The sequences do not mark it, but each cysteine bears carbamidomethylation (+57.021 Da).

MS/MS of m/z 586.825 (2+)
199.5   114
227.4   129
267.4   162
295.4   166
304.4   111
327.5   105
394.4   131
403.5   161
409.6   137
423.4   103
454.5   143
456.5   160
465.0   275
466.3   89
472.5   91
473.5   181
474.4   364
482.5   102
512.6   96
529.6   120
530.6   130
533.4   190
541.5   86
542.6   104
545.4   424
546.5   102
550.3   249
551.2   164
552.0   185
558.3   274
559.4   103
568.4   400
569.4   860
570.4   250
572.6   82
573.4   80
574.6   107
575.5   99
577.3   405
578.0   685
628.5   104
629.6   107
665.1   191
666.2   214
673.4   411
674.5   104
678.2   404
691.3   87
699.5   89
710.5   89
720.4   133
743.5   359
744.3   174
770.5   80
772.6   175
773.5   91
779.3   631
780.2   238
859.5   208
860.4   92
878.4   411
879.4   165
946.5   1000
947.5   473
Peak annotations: y3 +VER 403.5, y4 +A 474.4, y5 +A 545.4, y6 +Q 673.4, y7 +W 859.5, y8 +S 946.5, y9^2 +L 530.6, b2 +LL 227.4, b5 +SWQ 628.5, b6 +A 699.5, b7 +A 770.5, p-18^2 578.0, y5 13C 546.5, y6 13C 674.5, y7 13C 860.4, y8 13C 947.5
First choice: LLSWQAAVER [99%]
Mods: none
Formula: C53H85N15O15
Cleavages seen: 7 of 9
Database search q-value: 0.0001
Protein: RNA-polymerase II-associated protein 3-like C-terminal domain-containing protein (CHLRE_12g556100v5, A0A2K3D5T6)
Residues: 724-733
Organism: Chlamydomonas reinhardtii
Neutral mass: 1171.635 Da
Stretches of unproven order: V8-R10

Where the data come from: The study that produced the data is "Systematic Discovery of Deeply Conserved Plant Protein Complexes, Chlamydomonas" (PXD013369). The sample comes from Chlamydomonas reinhardtii. The enzyme used for digestion was trypsin. Fragmentation | CID. Fragment m/z values are accurate only to about 0.5.